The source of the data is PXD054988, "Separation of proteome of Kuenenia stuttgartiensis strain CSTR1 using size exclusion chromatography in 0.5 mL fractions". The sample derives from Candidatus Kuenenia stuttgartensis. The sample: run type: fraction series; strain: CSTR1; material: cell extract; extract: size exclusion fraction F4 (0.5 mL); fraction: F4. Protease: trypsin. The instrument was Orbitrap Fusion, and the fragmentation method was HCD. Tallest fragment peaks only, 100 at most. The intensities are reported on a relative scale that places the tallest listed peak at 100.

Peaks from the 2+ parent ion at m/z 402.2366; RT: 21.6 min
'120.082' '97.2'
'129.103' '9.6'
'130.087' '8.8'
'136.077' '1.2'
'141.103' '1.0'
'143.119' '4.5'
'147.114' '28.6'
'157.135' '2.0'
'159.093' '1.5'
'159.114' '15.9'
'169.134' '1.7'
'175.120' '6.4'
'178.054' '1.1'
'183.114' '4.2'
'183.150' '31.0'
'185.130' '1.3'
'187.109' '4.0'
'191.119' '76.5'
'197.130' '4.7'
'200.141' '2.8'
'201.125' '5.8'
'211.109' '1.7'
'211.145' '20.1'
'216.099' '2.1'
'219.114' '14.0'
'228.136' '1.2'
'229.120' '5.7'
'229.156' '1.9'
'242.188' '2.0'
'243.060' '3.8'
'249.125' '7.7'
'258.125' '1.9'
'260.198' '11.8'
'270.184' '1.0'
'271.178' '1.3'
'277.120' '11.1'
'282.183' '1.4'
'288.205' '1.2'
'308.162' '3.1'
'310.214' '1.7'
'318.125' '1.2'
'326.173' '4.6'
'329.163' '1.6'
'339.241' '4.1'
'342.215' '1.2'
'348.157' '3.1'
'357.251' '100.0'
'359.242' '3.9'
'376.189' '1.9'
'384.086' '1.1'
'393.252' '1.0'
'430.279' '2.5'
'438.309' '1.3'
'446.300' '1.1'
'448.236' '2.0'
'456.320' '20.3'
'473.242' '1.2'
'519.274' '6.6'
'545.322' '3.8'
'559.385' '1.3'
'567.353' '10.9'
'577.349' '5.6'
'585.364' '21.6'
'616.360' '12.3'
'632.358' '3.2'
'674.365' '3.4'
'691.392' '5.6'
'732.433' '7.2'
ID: AFEVPIK
Reliability: high, 99%
Chemical formula: C39H62N8O10
Explained intensity: 81%
Bonds covered: 6 of 6
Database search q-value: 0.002
Protein match: Putative hydroxylamine oxidoreductase hao (hao, Q1Q5N7)
Residues: 423-429
Measured neutral mass: 802.459 Da
Cleavage: one end was not made by the enzyme
Order taken from the database: none
Peak identities: 147.114 [y1] | 260.198 [y2] | 357.251 [y3] | 456.320 [y4] | 585.364 [y5] | 732.433 [y6] | 219.114 [b2] | 348.157 [b3] | 129.103 [y1-H2O] | 130.087 [y1-NH3] | 242.188 [y2-H2O] | 339.241 [y3-H2O] | 438.309 [y4-H2O] | 567.353 [y5-H2O] | 191.119 [a2] | 169.134 [internal VP-CO] | 183.150 [internal PI-CO] | 197.130 [internal VP] | 201.125 [internal EV-CO] | 211.109 [internal EV-H2O] | 211.145 [internal PI] | 229.120 [internal EV] | 249.125 [internal FE-CO] | 277.120 [internal FE] | 308.162 [internal EVP-H2O] | 310.214 [internal VPI] | 326.173 [internal EVP] | 376.189 [internal FEV] | 473.242 [internal FEVP] | 120.082 [imm(F)]